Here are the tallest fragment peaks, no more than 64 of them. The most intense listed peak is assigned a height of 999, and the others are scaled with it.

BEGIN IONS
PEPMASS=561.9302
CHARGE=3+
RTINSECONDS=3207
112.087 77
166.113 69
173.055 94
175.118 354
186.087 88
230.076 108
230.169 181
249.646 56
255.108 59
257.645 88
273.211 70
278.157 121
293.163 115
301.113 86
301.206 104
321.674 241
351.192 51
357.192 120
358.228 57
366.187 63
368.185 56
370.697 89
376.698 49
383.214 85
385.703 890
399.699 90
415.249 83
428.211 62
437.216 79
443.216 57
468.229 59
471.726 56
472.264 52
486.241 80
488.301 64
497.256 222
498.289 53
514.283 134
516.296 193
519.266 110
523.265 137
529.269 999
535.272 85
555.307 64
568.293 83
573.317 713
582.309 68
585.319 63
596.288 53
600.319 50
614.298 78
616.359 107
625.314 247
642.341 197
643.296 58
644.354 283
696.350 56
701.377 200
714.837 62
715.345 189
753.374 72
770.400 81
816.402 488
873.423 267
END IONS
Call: [TMT6plex]-AGGTGAGDGAGAGGS[Phospho]RR
Confidence: very high
Other possibilities: n/a
Molecular formula: C59[13C]4H108N24[15N]O27P
Calculated monoisotopic mass: 1682.7689 Da
Error: -0.1 ppm
Share of listed intensity explained: 73%
Bond coverage: 11 of 16
Taxon: Chlamydomonas reinhardtii
Measured neutral mass: 1682.769 Da
Residues the ladder does not order: A10-S15
Fragment annotation: 112.09 (immonium R-NH3) | 166.11 (y2++) | 173.06 (int GD) | 175.12 (y1+) | 186.09 (int GAG) | 230.08 (int GDG) | 230.17 (whole tag) | 257.65 (y5-H3PO4++) | 273.21 (a1+) | 293.16 (y6-H3PO4++) | 301.11 (int GAGD) | 301.21 (b1+) | 321.67 (y7-H3PO4++) | 357.19 (y8-H3PO4++) | 358.23 (b2+) | 385.70 (y9-H3PO4++) | 415.25 (b3+) | 443.22 (y10-H3PO4++) | 471.73 (y11-H3PO4++) | 488.30 (a4+) | 498.29 (b4-H2O+) | 514.28 (y5-H3PO4+) | 516.30 (b4+) | 529.27 (precursor-H3PO4+++) | 555.31 (b5-H2O+) | 573.32 (b5+) | 585.32 (y6-H3PO4+) | 616.36 (a6+) | 642.34 (y7-H3PO4+) | 643.30 (y16-H3PO4++) | 644.35 (b6+) | 701.38 (b7+) | 770.40 (y9-H3PO4+) | 816.40 (b8+) | 873.42 (b9+)

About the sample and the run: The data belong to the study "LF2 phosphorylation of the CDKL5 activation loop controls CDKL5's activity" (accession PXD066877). The origin of the sample is Chlamydomonas reinhardtii. Conditions of this sample: method: TMT 6-plex, Q Exactive Plus. The peptides come from proteins digested with trypsin. Method used for fragmentation: HCD.